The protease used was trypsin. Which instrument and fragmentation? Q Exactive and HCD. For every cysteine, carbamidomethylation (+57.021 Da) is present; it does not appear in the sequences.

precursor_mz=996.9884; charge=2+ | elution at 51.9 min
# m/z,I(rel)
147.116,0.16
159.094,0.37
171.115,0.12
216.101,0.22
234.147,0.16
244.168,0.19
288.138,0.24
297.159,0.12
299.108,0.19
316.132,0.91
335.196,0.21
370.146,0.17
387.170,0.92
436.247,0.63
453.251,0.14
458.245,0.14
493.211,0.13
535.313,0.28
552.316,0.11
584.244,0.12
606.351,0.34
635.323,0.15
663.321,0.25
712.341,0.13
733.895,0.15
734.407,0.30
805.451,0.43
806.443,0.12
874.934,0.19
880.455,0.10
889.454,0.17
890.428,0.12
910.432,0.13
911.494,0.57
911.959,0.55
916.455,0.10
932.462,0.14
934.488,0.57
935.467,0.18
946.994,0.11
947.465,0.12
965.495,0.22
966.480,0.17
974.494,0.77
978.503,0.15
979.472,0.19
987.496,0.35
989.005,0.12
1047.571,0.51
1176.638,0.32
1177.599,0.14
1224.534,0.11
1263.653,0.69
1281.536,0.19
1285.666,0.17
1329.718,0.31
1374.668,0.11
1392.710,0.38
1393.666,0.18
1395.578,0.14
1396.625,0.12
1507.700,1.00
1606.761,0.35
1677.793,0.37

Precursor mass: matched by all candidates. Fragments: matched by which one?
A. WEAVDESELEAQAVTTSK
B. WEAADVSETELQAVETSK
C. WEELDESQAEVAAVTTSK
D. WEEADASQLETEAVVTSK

WEAVDESELEAQAVTTSK, option A. b and y ions with a match: 17 for A, 7 for B, 9 for C and 5 for D.

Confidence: 0.99
Fragment ions: 147.116 [y1], 234.147 [y2], 335.196 [y3], 436.247 [y4], 535.313 [y5], 606.351 [y6], 734.407 [y7], 805.451 [y8], 934.488 [y9], 1047.571 [y10], 1176.638 [y11], 1263.653 [y12], 1392.710 [y13], 1507.700 [y14], 1606.761 [y15], 1677.793 [y16], 316.132 [b2], 387.170 [b3], 1374.668 [y13-H2O], 288.138 [a2], 171.115 [internal-AV], 159.094 [imm W]